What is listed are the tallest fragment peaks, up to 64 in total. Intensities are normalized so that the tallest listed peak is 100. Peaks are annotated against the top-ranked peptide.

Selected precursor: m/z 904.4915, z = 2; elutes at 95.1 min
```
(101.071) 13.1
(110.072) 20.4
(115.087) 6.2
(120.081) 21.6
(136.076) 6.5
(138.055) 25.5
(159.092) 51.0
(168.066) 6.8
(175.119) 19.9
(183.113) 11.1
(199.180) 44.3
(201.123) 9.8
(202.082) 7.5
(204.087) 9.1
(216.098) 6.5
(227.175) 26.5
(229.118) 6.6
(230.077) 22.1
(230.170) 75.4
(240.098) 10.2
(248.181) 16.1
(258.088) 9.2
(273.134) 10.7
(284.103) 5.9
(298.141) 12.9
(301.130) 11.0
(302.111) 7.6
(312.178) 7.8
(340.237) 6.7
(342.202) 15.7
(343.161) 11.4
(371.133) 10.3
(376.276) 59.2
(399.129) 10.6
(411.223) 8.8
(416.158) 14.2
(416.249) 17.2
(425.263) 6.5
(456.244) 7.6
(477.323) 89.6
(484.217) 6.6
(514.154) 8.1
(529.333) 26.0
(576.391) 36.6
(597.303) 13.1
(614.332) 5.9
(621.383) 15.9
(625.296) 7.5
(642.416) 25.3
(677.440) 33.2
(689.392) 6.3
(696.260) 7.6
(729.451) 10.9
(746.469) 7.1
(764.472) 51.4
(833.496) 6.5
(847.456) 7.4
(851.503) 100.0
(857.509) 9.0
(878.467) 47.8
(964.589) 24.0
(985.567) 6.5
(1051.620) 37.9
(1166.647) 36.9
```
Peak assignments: Imm-W at 159.092, internal SL-H2O at 183.113, a2 at 199.180, internal SL at 201.123, internal DN-CO at 202.082, b2 at 227.175, internal LD at 229.118, internal DN at 230.077, intact tag at 230.170, internal NW-CO at 273.134, internal NW at 301.130, internal WD at 302.111, b3 at 342.202, internal LDN at 343.161, y1 at 376.276, internal DNW at 416.158, b4 at 456.244, y2 at 477.323, y3 at 576.391, b5-NH3 at 625.296, y4 at 677.440, y5 at 764.472, y6-H2O at 833.496, y6 at 851.503, y7 at 964.589, y8 at 1051.620, y9 at 1166.647
Putative peptide: LLDNWDSLSSTVTK(tmt) (prob. 99%)
Molecular formula: C77[13C]4H131N18[15N]O27
Calculated mass: 1806.9566 Da
Precursor error: +6.5 ppm
Share of listed intensity explained: 64%
Backbone bonds with an ion: 12 of 13
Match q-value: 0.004

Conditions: The sample under study is from Canis lupus familiaris. Plasma proteome profiles of dogs with pyometra, a uterine inflammatory disease from secondary bacterial infection, were compared with clinically healthy dogs. Six healthy and six affected bitches were analysed with TMT sixplex labelling, with a pooled internal standard in each set. Experimental condition: material: blood plasma. Proteolysis was carried out with trypsin. Source instrument: Q Exactive Plus.